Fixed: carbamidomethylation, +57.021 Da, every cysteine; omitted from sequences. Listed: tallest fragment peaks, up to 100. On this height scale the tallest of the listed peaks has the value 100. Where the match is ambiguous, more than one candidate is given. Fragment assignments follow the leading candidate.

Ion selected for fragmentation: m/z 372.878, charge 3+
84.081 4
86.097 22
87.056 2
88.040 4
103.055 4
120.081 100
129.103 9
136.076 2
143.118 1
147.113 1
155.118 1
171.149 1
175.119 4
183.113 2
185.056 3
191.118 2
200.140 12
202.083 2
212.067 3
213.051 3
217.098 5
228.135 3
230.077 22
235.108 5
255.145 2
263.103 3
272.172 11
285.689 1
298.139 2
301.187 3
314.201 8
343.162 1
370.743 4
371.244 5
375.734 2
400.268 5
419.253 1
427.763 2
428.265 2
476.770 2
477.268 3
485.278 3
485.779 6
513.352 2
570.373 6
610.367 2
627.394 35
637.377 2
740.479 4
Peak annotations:
175.119	y1 +R
272.172	y2 +P
400.268	y3 +K
513.352	y4 +L
570.373	y5 +G
285.689	y5++
627.394	y6 +G
314.201	y6++
740.479	y7 +I
370.743	y7++
427.763	y8++ +N
485.278	y9++ +D
263.103	b2 +FD
255.145	y2-NH3
610.367	y6-NH3
419.253	y8-NH3++
476.770	y9-NH3++
235.108	a2
200.140	int(NI-CO)
202.083	int(DN-CO)
228.135	int(NI)
230.077	int(DN)
343.162	int(DNI)
84.081	imm K-NH3
86.097	imm L/I
87.056	imm N
88.040	imm D
120.081	imm F
477.268	y9-NH3++ iso1
Plausible peptides:
1) FDNIGGLKPR (99%)
Modified residues: none; Molecular formula: C50H81N15O14; Bond coverage: 9 of 9; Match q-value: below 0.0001

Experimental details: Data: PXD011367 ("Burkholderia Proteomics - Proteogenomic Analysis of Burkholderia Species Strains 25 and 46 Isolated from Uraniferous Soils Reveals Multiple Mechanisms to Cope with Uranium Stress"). Material from Burkholderia sp. H5.7(2011) was analysed. Protein cleavage by trypsin. Instrument of acquisition: Q Exactive.